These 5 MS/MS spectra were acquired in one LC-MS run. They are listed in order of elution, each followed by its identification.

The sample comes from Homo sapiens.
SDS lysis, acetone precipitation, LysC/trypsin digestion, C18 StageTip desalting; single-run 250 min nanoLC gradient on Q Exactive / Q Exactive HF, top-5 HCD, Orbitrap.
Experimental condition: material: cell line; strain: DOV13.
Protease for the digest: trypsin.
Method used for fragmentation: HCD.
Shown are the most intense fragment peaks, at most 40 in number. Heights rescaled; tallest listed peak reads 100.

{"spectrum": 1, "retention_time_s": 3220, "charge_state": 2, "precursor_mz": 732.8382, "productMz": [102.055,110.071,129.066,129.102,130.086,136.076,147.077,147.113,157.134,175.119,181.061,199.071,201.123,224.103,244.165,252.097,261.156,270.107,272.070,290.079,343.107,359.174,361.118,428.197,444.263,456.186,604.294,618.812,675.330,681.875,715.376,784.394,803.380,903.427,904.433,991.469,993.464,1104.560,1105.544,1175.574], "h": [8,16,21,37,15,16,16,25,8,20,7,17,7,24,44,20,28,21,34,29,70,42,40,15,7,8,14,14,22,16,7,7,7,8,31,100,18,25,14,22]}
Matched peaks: 102.055 is a1, 129.102 is y1-H2O, 130.086 is y1-NH3, 147.113 is y1, 201.123 is y2-NH3, 272.070 is b2-H2O, 290.079 is b2, 343.107 is b3-H2O, 361.118 is b3, 456.186 is b4-H2O, 604.294 is y5, 675.330 is y6, 803.380 is y7, 904.433 is y8, 991.469 is y9, 1104.560 is y10, 1175.574 is y11
Call: EC(+57.02)AISTQAEQEAK [0.99]
Modifications: carbamidomethylation on C2 | Chemical formula: C58H97N17O25S | From protein: Alpha-protein kinase 2 (ALPK2, Q86TB3) | Organism: Homo sapiens | Residues the ladder does not order: E1-C2, E9-A12

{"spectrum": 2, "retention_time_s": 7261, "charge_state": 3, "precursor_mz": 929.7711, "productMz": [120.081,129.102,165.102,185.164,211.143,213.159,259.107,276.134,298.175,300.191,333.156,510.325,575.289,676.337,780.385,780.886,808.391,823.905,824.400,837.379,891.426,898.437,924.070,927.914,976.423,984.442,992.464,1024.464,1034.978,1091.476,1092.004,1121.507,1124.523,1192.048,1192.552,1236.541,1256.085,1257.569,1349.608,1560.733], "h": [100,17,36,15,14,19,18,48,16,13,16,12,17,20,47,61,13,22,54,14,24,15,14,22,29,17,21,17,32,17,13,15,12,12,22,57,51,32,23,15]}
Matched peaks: 120.081 is imm(F), 129.102 is y1-H2O, 259.107 is b2-NH3, 276.134 is b2, 333.156 is b3, 808.391 is y7, 927.914 is y17++, 984.442 is y18++, 1024.464 is y9, 1034.978 is y19++, 1192.048 is y22++, 1192.552 is y22++ isotope, 1256.085 is y24++
Call: FQGASNLTLSETQNGDVSEETMGSRK at M+1 [0.90]
Modifications: none | Chemical formula: C113H184N34O46S | From protein: ATP-dependent RNA helicase DDX18 (DDX18, Q9NVP1) | Organism: Homo sapiens | Residues the ladder does not order: F1-Q2, S5-L7, S10-V17, S18-E19, E20-K26
Probably mixed in: IVSPLIDETSQTGGTGQR [z=2] - 213.159 is b2, 300.191 is b3, 510.325 is b5, 575.289 is y6, 676.337 is y7, 891.426 is y9, 1236.541 is y12

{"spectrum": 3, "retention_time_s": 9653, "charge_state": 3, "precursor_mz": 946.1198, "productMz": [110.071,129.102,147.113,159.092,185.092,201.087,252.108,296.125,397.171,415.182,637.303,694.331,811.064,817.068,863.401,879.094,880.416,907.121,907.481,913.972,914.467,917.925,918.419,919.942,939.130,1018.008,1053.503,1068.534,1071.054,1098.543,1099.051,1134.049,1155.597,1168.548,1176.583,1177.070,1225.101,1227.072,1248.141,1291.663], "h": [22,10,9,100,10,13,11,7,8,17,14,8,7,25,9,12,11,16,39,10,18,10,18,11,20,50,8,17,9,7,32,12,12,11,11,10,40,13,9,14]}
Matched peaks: 129.102 is y1-H2O, 147.113 is y1, 159.092 is imm(W), 185.092 is internal PS, 201.087 is b2, 415.182 is internal PSET, 817.068 is y23+++, 863.401 is y16++, 879.094 is y24+++, 907.481 is y9, 919.942 is y17++, 1018.008 is y19++, 1068.534 is y20++, 1176.583 is y22++, 1225.101 is y23++, 1291.663 is y13-H2O
Call: AEWPSETPVLC(+57.02)QQC(+57.02)GGKPGVTFTSAK at M+1 [0.90]
Modifications: carbamidomethylation on C11 and carbamidomethylation on C14 | Chemical formula: C123H191N33O40S2 | From protein: (E3-independent) E2 ubiquitin-conjugating enzyme (UBE2O, Q9C0C9) | Organism: Homo sapiens | Residues the ladder does not order: A1-E2, S5-E6, P8-V9, C11-K17, P18-A25

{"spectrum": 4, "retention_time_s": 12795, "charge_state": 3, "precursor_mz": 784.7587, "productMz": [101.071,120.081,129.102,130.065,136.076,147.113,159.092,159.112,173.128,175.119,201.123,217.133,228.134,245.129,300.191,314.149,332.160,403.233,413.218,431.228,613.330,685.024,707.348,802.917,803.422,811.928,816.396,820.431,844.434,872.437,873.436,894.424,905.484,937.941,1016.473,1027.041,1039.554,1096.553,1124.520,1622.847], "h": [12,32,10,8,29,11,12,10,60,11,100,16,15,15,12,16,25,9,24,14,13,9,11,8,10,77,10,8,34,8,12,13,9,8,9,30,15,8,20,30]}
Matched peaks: 101.071 is imm(Q), 120.081 is imm(F), 129.102 is y1-H2O, 147.113 is y1, 173.128 is a2, 201.123 is b2, 217.133 is internal PF-CO, 245.129 is internal PF, 300.191 is b3, 314.149 is internal PFS-H2O, 332.160 is internal PFS, 431.228 is internal VPFS, 613.330 is y5, 685.024 is y19+++, 802.917 is y15-H2O++, 803.422 is y15-NH3++, 811.928 is y15++, 1027.041 is y19++, 1039.554 is y9, 1622.847 is y15
Call: TVVPFSVPGTSQLGQQLSEHLK [0.90]
Modifications: none | Chemical formula: C105H170N28O33 | From protein: Phospholipid-transporting ATPase ABCA3 (ABCA3, Q99758) | Organism: Homo sapiens | Residues the ladder does not order: T1-V2, P4-V7, P8-L13, G14-L17, S18-L21

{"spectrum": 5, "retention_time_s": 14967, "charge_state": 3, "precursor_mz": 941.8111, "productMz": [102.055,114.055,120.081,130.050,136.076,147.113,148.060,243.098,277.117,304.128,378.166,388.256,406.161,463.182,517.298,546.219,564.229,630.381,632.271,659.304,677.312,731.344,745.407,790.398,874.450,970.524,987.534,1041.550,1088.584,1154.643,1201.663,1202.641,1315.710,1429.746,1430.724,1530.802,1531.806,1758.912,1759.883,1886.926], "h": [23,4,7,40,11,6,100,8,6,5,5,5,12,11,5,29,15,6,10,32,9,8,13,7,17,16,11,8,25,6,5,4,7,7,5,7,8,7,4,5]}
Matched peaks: 102.055 is imm(E), 136.076 is imm(Y), 147.113 is y1, 388.256 is y3, 517.298 is y4, 546.219 is b5-CH4SO, 630.381 is y5, 745.407 is y6, 874.450 is y7, 987.534 is y8, 1088.584 is y9, 1201.663 is y10, 1315.710 is y11, 1429.746 is y12, 1530.802 is y13, 1531.806 is y13 isotope, 1758.912 is y15
Call: (+42.01)-M(+15.99)AEYGTLLQDLTNNITLEDLEQLK [0.90]
Modifications: acetylation on the N-terminus and oxidation on M1 | Chemical formula: C122H199N29O45S | From protein: Astrocytic phosphoprotein PEA-15 (PEA15, Q15121) | Organism: Homo sapiens | Residues the ladder does not order: M1-Q9, D10-L11, Q22-L23